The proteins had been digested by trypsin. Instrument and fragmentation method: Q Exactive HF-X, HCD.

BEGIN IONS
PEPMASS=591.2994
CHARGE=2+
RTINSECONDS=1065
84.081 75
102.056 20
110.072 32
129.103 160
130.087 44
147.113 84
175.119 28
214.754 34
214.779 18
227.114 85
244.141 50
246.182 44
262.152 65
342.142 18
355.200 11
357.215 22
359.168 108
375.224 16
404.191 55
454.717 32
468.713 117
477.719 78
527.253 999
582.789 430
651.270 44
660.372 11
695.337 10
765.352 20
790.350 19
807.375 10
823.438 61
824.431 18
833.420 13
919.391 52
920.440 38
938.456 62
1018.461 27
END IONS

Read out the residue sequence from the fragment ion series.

The precursor m/z of 591.2994 at charge 2+ translates to a neutral mass of 1180.584 Da.

y ions in order from the C-terminus, measured from water plus a proton (19.018):
y1 147.113: +128.095 = K
y2 246.182: +99.069 = V
y3 375.224: +129.042 = E
y5 660.372: +285.148 = tentatively E + R, or V + W, order unknown
y6 823.438: +163.066 = Y
y7 938.456: +115.018 = D
Mass difference, last y ion to MH+: 243.14 = tentatively D + K, or R + S, order unknown

b series read N-terminus first; origin at a proton (1.007):
b2 244.141: +243.134 = tentatively D + K, or R + S, order unknown
b3 359.168: +115.027 = D
b5 651.270: +292.102 = tentatively E + Y, order unknown
b6 807.375: +156.105 = R
Remaining mass between the last b ion and MH+ - H2O: 356.21 = a gap, not read here

Across the two ladders, b 651.270 to the complement of y 660.372: 129.04 = E

Putting the steps together: {243.134}DYEREVK. This is not a full sequence.

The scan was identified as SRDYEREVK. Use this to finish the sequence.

The gap of 243.134 is SR, calculated 243.133.
The whole peptide comes to 1180.584 Da, against 1180.584 measured.

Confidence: high, 99%
Marked peaks: y1 at 147.113 | y2 at 246.182 | y3 at 375.224 | y5 at 660.372 | y6 at 823.438 | y7 at 938.456 | b2 at 244.141 | b3 at 359.168 | b5 at 651.270 | b6 at 807.375 | b6(2+) at 404.191 | b7(2+) at 468.713 | y1-18 at 129.103 | y1-17 at 130.087 | y3-18 at 357.215 | y7-18 at 920.440 | b2-17 at 227.114 | b3-17 at 342.142 | b6-17 at 790.350 | b7-17 at 919.391 | b8-17 at 1018.461 | parent-17(2+) at 582.789 | imm. K-17 at 84.081 | imm. E at 102.056